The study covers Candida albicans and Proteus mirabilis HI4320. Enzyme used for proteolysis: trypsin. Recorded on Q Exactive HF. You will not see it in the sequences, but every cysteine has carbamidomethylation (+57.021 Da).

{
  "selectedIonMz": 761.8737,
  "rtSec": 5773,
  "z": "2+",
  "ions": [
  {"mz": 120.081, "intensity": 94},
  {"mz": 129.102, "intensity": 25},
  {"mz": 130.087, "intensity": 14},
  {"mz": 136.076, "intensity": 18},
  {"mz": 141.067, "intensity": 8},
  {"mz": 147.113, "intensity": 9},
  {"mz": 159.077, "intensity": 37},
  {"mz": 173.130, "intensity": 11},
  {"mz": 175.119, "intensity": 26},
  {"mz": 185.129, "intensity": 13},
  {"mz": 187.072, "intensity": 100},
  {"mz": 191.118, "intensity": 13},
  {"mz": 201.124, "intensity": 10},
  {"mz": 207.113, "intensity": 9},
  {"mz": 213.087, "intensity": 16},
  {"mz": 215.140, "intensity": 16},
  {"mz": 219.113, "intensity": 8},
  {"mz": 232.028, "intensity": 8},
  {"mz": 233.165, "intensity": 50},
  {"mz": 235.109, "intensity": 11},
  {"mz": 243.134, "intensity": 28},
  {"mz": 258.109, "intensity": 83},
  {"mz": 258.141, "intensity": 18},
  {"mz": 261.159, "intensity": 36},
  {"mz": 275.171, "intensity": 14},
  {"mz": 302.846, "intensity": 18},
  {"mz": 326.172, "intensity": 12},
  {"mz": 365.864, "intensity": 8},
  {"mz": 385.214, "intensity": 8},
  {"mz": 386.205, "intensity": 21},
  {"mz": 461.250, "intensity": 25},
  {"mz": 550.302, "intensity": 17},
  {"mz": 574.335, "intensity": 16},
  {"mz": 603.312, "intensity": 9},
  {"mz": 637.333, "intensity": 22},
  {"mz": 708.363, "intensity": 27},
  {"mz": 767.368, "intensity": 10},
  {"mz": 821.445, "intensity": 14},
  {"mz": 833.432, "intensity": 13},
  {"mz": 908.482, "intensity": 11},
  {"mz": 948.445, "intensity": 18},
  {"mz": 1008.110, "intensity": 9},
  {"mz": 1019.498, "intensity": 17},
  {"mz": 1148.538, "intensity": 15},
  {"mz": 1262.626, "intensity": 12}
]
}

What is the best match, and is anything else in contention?
DAALEDSIASFQQK
Confidence: 0.99

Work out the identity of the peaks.
  120.081 F immonium
  129.102 y1-H2O
  130.087 y1-NH3
  147.113 y1
  159.077 a2
  173.130 SI-CO internal
  185.129 AL internal
  187.072 b2
  201.124 SI internal
  207.113 SF-CO internal
  215.140 LE-CO internal
  235.109 SF internal
  243.134 LE internal
  258.109 b3
  258.141 y2-NH3
  275.171 y2
  386.205 y3-NH3
  550.302 y4
  637.333 y5
  708.363 y6
  821.445 y7
  908.482 y8
Likely also present: IFLEGECVITNAR [z=2] - y1 175.119, b2 261.159, y4 461.250, y5 574.335, y7 833.432, b8 948.445, y9 1019.498, y10 1148.538